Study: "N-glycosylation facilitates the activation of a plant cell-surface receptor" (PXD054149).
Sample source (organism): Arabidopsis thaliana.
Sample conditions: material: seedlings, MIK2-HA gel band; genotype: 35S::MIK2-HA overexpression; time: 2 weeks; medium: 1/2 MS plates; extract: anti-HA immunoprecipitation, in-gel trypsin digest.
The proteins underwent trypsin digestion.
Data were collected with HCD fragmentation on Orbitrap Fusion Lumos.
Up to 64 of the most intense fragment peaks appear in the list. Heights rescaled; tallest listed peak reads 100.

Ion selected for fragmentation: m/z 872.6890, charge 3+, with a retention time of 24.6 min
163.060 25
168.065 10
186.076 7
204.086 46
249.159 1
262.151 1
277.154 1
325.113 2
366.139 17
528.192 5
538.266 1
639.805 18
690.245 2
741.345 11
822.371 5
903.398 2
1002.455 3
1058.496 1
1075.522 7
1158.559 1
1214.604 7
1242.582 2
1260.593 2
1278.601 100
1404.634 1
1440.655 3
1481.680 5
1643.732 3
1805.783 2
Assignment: LYYM[+15.9949]N[+1540.5285]LSR - 0.90
PTMs: oxidation on M4 and an N-glycan of composition HexNAc2Hex7 on N5; Elemental formula: C106H170N14O59S; Calculated mass: 2615.0453 Da; Bond coverage: 2 of 7; Measured neutral mass: 2615.045 Da; Residues whose order the peaks leave open: L1-Y2, Y3-L6, S7-R8
Explained peaks: ox HexNAc-2H2O at 168.065, ox HexNAc-H2O at 186.076, ox HexNAc at 204.086, a2 at 249.159, y2 at 262.151, b2 at 277.154, ox HexHexNAc at 366.139, ox Hex2HexNAc at 528.192, Y0++ at 538.266, Y1++ at 639.805, Y2++ at 741.345, Y3++ at 822.371, Y4++ at 903.398, Y0 at 1075.522, Y1 at 1278.601, Y2 at 1481.680, Y3 at 1643.732, Y4 at 1805.783